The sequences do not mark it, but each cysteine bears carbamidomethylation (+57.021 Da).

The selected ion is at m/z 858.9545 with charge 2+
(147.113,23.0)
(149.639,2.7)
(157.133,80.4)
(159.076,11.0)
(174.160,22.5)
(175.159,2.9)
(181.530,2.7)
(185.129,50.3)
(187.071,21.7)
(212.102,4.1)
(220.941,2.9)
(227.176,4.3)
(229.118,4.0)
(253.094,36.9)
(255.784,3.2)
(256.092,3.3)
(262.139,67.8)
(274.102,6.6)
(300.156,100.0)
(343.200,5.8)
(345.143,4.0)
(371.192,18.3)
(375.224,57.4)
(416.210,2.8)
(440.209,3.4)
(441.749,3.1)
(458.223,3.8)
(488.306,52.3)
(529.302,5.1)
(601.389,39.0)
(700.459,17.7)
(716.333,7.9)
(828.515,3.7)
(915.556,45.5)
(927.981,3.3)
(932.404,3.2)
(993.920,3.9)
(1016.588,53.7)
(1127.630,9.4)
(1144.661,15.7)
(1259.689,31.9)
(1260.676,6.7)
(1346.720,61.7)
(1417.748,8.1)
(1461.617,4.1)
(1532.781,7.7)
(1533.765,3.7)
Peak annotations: 147.113 -> y1; 262.139 -> y2; 375.224 -> y3; 488.306 -> y4; 601.389 -> y5; 700.459 -> y6; 828.515 -> y7; 915.556 -> y8; 1016.588 -> y9; 1144.661 -> y10; 1259.689 -> y11; 1346.720 -> y12; 1417.748 -> y13; 1532.781 -> y14; 185.129 -> b2; 300.156 -> b3; 371.192 -> b4; 458.223 -> b5; 1127.630 -> y10-NH3; 440.209 -> b5-H2O; 157.133 -> a2; 343.200 -> a4; 159.076 -> int AS; 187.071 -> int DA; 227.176 -> int LL; 229.118 -> int LD; 256.092 -> int DAS-H2O; 274.102 -> int DAS; 345.143 -> int DQT
Sequence: ALDASDQTSQVLLLDK
Est. probability: 99%
Mass error: +0.2 ppm
Intensity explained: 87%
Bond coverage: 14 of 15
Observed mass: 1715.894 Da
Order not fixed by the main ion series: A1-L2

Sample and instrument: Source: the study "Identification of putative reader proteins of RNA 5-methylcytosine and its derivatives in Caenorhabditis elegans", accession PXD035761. Derived from Caenorhabditis elegans. RNA pulldown study to find proteins that read 5-methylcytosine (m5C) and its oxidised derivatives (hm5C, hm5Cm, f5C) in C. elegans. Biotinylated RNA baits carrying modified cytosines in single-strand, double-strand and loop contexts were incubated with whole-worm lysates from gravid adults, with beads-only and unmodified-C baits as controls, in biological triplicate. Conditions of this sample: material: whole worm lysate, RNA bait pulldown; time: gravid adult; medium: NGM plates with E. coli HB101. Enzyme: trypsin. Acquisition instrument: Q Exactive. The peak lists were processed by MaxQuant, which moves fragments of known charge to their 1+ m/z.